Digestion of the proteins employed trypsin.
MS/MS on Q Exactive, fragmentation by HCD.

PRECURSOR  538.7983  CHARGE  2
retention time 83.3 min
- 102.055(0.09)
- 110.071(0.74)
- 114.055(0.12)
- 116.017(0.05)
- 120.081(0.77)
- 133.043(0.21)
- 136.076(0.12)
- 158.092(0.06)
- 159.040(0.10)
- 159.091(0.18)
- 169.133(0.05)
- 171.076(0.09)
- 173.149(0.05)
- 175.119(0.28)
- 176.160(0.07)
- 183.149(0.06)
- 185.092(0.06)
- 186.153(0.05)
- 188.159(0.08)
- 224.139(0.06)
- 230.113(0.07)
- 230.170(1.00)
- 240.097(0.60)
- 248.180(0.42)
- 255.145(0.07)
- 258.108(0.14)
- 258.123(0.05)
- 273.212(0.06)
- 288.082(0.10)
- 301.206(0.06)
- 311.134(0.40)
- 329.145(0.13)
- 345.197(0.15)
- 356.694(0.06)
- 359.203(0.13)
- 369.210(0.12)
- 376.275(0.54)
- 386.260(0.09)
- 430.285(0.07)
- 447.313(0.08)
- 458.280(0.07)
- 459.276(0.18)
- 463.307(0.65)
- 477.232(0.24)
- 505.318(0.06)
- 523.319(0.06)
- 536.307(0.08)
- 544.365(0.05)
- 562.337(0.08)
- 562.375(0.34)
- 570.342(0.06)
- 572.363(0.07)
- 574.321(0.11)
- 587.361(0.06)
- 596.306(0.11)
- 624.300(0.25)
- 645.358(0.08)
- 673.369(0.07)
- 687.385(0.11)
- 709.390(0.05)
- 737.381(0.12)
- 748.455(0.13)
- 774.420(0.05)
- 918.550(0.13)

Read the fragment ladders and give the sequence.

The precursor has m/z 538.7983 and charge 2+, which gives a neutral mass of 1075.582 Da.

Series: y; read from: C-terminus; start: water plus a proton (19.018):
y1 376.275: +357.257 = K(+229.16)
y2 463.307: +87.032 = S
y3 562.375: +99.068 = V
y4 748.455: +186.080 = W
Mass difference, last y ion to MH+: 328.13 = a gap (residues unknown)

Start at 1.007 (a proton) and follow the b series from the N-terminus:
b1 114.055: +113.048 = A with the terminal +42.01
b2 171.076: +57.021 = G
b3 258.108: +87.032 = S
b4 329.145: +71.037 = A

Calculated mass 1075.586 Da; matched peptide [+42.0106]-AGSAWVSK[+229.1629].

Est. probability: 99%
Fragment assignments: [(376.275, "y1"), (463.307, "y2"), (562.375, "y3"), (748.455, "y4"), (114.055, "b1"), (171.076, "b2"), (258.108, "b3"), (329.145, "b4"), (544.365, "y3-18"), (240.097, "b3-18"), (311.134, "b4-18"), (230.113, "a3"), (159.091, "imm(W)"), (230.170, "tag ion")]